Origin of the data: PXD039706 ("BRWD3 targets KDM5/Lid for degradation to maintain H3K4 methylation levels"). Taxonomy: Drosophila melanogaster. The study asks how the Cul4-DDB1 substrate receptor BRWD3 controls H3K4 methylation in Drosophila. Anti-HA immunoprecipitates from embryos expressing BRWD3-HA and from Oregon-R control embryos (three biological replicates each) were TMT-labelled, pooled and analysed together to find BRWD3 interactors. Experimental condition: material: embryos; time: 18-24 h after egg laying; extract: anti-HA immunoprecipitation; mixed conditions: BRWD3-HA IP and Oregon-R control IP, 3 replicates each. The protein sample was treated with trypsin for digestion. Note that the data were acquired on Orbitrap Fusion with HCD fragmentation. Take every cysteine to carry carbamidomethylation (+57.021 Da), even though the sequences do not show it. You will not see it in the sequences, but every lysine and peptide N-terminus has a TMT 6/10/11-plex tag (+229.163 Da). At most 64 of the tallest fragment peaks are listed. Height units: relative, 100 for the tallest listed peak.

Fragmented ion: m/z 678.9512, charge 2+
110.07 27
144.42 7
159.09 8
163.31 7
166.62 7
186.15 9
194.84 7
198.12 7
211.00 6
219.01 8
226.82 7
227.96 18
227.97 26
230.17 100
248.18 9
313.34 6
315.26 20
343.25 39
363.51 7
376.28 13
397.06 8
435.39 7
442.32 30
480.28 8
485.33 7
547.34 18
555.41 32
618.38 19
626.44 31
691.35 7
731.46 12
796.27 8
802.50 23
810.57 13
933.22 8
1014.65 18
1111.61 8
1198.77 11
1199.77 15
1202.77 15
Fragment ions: {"y1": 376.28, "y6": 731.46, "y7": 802.50, "y9": 1014.65, "b1": 343.25, "b2": 442.32, "b3": 555.41, "b4": 626.44, "a1": 315.26, "intact tag": 230.17}
Interpretation: IVLAAAGGVK, 98%
Modified residues: only the fixed ones
Theoretical neutral mass: 1355.8906 Da
Precursor mass error: -2.0 ppm
Explained intensity: 50%
Cleavages seen: 5 of 9
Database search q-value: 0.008
Precursor neutral mass: 1355.888 Da
Residues whose order the peaks leave open: A5-V9